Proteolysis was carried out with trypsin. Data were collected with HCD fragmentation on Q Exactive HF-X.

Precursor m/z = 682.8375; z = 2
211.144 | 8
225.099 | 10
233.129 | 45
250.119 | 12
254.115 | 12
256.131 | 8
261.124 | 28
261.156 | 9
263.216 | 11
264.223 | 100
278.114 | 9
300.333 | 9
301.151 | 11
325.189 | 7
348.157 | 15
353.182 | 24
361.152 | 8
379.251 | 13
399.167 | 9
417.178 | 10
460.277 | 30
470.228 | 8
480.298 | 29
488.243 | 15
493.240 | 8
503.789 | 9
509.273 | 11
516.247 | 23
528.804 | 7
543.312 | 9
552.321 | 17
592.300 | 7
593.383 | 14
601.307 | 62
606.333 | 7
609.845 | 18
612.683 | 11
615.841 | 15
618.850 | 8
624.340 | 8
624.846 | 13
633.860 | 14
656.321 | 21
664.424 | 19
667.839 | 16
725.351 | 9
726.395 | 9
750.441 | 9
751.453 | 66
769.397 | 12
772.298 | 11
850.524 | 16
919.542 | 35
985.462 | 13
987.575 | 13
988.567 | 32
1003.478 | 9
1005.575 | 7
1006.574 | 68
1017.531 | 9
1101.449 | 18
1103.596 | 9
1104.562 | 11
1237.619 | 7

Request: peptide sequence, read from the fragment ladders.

Precursor neutral mass is 1363.660 Da (m/z 682.8375, charge state 2+).

The y ladder begins at 19.018 (water plus a proton) and is read from the C-terminus:
y? 264.223: +245.205 = an unresolved gap
y? 379.251: +115.028 = D
y? 480.298: +101.047 = T
y? 593.383: +113.085 = L/I
y? 664.424: +71.041 = A
y? 751.453: +87.029 = S
y? 850.524: +99.071 = V
y? 1017.531: +167.007 = S(+79.97)
y? 1104.562: +87.031 = S
Mass difference, last y ion to MH+: 260.11 = a gap (could be L/I + M(+15.99), or P + Y, in either order)

b-ion series, N-terminus onward, starting at 1.007 (a proton):
b2 261.124: +260.117 = a gap (could be L/I + M(+15.99), or P + Y, in either order)
b3 348.157: +87.033 = S
b? 772.298: +424.141 = an unresolved gap
b? 1101.449: +329.151 = an unresolved gap
Step from the last b ion to MH+ less water: 245.21 = an unresolved gap

Result: (260.117 Da)SS(ph)VSALTD(245.205 Da), incomplete where a mass is shown. L = Leu or Ile.

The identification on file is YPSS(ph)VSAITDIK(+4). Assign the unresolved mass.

260.117: YP, 260.116 by calculation
245.205: IK(+4), 245.204 by calculation
Peptide mass: 1363.657 Da (calculated).

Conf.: firm
Peak identities: 264.223 y2 | 1006.574 y10-H3PO4 | 751.453 y7 | 601.307 y11²⁺ | 233.129 a2 | 919.542 y9-H3PO4 | 460.277 y9-H3PO4²⁺ | 480.298 y4 | 261.124 b2 | 516.247 b5-H3PO4 | 664.424 y6 | 1101.449 b10 | 552.321 y11-H3PO4²⁺ | 850.524 y8 | 348.157 b3 | 633.860 precursor-H3PO4²⁺ | 593.383 y5 | 379.251 y3 | 1104.562 y10 | 772.298 b7 | 417.178 b4-H3PO4 | 503.789 y10-H3PO4²⁺ | 1003.478 b10-H3PO4 | 1017.531 y9 | 592.300 y11-H2O²⁺